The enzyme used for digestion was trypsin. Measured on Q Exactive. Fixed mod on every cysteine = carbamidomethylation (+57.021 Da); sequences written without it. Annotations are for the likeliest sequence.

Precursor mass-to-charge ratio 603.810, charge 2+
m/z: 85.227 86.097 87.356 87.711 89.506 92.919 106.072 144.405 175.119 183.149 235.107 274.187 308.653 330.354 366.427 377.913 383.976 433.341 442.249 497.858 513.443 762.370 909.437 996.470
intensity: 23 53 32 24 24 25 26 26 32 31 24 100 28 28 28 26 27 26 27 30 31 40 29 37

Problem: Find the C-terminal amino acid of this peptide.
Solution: It is arginine (R).

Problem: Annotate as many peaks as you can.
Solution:
175.119	y1
274.187	y2
762.370	y7
909.437	y8
996.470	y9
183.149	a2
235.107	int(SF)
86.097	imm. L/I

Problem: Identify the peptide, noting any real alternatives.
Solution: IPSFSQTGDVR
Posterior probability: 99%
Other contenders: none

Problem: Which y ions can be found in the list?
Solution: y1, y2, y7, y8 and y9.